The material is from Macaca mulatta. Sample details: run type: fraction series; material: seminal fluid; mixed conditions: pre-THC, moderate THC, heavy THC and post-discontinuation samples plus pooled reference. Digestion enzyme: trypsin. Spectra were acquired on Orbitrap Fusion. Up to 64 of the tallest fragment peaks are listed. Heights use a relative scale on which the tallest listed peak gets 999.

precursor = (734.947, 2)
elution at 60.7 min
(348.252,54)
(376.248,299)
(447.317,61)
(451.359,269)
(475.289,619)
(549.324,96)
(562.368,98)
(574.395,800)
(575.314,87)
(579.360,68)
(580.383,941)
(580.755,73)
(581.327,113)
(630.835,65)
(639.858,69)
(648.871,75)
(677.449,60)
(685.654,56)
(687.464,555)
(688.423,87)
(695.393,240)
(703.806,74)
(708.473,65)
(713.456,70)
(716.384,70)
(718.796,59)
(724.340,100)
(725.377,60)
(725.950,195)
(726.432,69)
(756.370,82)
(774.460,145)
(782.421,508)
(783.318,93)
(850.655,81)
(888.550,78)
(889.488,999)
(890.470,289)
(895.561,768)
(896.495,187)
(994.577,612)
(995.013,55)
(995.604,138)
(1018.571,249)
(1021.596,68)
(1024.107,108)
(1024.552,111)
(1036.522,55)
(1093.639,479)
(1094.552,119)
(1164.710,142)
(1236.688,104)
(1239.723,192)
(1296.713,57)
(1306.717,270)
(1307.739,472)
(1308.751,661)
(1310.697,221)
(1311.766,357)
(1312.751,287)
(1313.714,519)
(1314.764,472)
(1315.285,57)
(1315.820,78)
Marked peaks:
| m/z | ion |
|---|---|
| 580.383 | y2 +EK[TMTpro] |
| 695.393 | y3 +D |
| 782.421 | y4 +S |
| 994.577 | y6 +VL |
| 1093.639 | y7 +V |
| 376.248 | b1 +[TMTpro]-A |
| 574.395 | b3 +VV |
| 687.464 | b4 +L |
| 1018.571 | b7 +SDE |
| 562.368 | y2-H2O |
| 348.252 | a1 |
| 447.317 | a2 |
| 725.950 | prec-H2O 2+ |
| 726.432 | prec-NH3 2+ |
Call: [TMTpro]-AVVLSDEK[TMTpro]
Chance of being right: 99%
Modifications: a TMTpro tag on the N-terminus and a TMTpro tag on K8; Cleavages seen: 7 of 7; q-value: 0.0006; Observed mass: 1467.879 Da